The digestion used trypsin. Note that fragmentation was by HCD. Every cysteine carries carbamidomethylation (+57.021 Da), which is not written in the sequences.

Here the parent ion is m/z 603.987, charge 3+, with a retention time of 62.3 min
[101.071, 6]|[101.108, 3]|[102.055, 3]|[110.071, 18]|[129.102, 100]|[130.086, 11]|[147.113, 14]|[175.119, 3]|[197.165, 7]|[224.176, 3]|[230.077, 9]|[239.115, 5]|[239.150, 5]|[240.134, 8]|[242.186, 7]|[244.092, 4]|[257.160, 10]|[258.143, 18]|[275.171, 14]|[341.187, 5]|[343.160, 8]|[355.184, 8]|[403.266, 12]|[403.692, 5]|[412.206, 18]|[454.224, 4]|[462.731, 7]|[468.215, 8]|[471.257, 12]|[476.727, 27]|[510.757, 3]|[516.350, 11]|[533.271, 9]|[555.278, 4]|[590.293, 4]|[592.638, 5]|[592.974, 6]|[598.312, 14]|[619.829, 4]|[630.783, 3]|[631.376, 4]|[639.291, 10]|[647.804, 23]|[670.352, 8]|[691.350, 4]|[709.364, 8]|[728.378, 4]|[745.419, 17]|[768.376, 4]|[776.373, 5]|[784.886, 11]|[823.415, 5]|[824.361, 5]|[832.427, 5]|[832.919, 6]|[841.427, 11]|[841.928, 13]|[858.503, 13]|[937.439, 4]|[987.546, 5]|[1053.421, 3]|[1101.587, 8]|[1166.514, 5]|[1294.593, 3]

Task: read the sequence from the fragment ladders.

Since the precursor at m/z 603.987 has charge 3+, its neutral mass is 1808.939 Da.

Series: y; read from: C-terminus; start: water plus a proton (19.018):
y1 147.113: +128.095 = K
y2 275.171: +128.058 = Q
y3 403.266: +128.095 = K
y4 516.350: +113.084 = L/I
y5 631.376: +115.026 = D
y6 745.419: +114.043 = N
y7 858.503: +113.084 = L/I
y8 987.546: +129.043 = E
y9 1101.587: +114.041 = N
From the end of the y ladder to the whole peptide (MH+): 708.36 = an unread stretch

The b ladder begins at 1.007 (a proton) and is read from the N-terminus:
b2 242.186: +241.179 = a gap, perhaps K + L/I
b4 471.257: +229.071 = a gap, perhaps D + N
b6 709.364: +238.107 = a gap, perhaps H + T
b? 1294.593: +585.229 = an unread stretch

Partial sequence: [241.179][229.071][238.107]NELNDLKQK. Mass does not tell L from I, so L stands for either.

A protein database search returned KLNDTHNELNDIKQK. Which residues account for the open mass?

241.179: KL, 241.179 by calculation
229.071: ND, 229.070 by calculation
238.107: TH, 238.107 by calculation
The whole peptide comes to 1808.938 Da, against 1808.939 measured.

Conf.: high
Peak labels:
* 147.113 = y1 +K
* 275.171 = y2 +Q
* 403.266 = y3 +K
* 516.350 = y4 +I
* 631.376 = y5 +D
* 745.419 = y6 +N
* 858.503 = y7 +L
* 987.546 = y8 +E
* 1101.587 = y9 +N
* 619.829 = y10(2+) +H
* 670.352 = y11(2+) +T
* 784.886 = y13(2+) +ND
* 841.427 = y14(2+) +L
* 242.186 = b2 +KL
* 471.257 = b4 +ND
* 709.364 = b6 +TH
* 355.184 = b6(2+)
* 412.206 = b7(2+) +N
* 476.727 = b8(2+) +E
* 533.271 = b9(2+) +L
* 590.293 = b10(2+) +N
* 1294.593 = b11 +D
* 647.804 = b11(2+)
* 832.427 = b14(2+) +IKQ
* 129.102 = y1-18
* 130.086 = y1-17
* 257.160 = y2-18
* 258.143 = y2-17
* 776.373 = y13-17(2+)
* 832.919 = y14-17(2+)
* 224.176 = b2-18
* 454.224 = b4-17
* 555.278 = b5-17
* 691.350 = b6-18
* 403.692 = b7-17(2+)
* 468.215 = b8-17(2+)
* 639.291 = b11-17(2+)
* 101.108 = a1
* 598.312 = p-17(3+)
* 230.077 = internal-ND
* 239.115 = internal-TH
* 244.092 = internal-NE
* 343.160 = internal-LND
* 101.071 = imm Q
* 102.055 = imm E
* 110.071 = imm H
* 841.928 = y14(2+)+i